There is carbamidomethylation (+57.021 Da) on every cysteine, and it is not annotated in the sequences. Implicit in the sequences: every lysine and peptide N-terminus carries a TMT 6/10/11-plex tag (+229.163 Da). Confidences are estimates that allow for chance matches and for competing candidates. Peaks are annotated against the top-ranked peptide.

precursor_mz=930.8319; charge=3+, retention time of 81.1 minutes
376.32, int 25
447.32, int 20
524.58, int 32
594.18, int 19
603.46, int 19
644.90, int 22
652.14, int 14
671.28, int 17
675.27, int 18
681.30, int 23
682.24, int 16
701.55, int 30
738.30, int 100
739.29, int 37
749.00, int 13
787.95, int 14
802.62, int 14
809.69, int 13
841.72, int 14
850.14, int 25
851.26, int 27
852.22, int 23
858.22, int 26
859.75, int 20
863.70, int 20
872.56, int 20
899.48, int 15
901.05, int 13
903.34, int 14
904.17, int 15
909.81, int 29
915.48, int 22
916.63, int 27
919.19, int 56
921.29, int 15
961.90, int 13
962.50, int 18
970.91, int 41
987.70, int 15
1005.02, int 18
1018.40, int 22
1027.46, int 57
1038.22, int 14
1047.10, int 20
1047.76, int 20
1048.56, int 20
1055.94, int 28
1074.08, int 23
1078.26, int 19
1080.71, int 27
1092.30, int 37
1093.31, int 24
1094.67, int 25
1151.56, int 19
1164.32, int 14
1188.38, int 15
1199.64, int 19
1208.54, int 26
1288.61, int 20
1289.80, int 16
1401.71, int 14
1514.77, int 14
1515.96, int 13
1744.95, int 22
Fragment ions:
* 376.32 = y1
* 447.32 = y2
* 524.58 = y8^2
* 594.18 = y3
* 675.27 = b3
* 681.30 = y4
* 701.55 = b10^2
* 738.30 = y5
* 739.29 = y5 iso1
* 749.00 = b11-H2O^2
* 850.14 = y14^2
* 851.26 = y6
* 872.56 = b13^2
* 921.29 = b14^2
* 970.91 = b15^2
* 1027.46 = b16^2
* 1047.76 = y8
* 1055.94 = b17^2
* 1092.30 = b7
* 1093.31 = b7 iso1
* 1288.61 = b9
* 1289.80 = b9 iso1
* 1401.71 = b10
* 1514.77 = b11
* 1515.96 = b11 iso1
Putative peptide: QW[Dioxidation]VDQSSPVLLDNPVLGSM[Oxidation]AK
Reliability: good
Modifications: dioxidation on W2 and oxidation on M19
Chemical formula: C117[13C]8H202N28[15N]2O39S
Theoretical neutral mass: 2789.4675 Da
From protein: Estradiol 17 beta-dehydrogenase 5 (Akr1c6, P70694)
Location: 226-246

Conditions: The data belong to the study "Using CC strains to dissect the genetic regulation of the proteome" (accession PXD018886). Source species: Mus musculus. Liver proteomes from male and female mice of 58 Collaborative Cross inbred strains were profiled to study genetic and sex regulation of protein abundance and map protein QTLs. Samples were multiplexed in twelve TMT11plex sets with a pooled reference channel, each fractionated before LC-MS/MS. Sample details: material: liver; strain: Collaborative Cross inbred strains (mixed); mixed: 10 Collaborative Cross mice of both sexes plus pooled reference channel. Protein cleavage by trypsin. MS2 spectra: CID, acquired on Orbitrap Fusion Lumos. The fragment scans are low resolution (about ±0.5 m/z).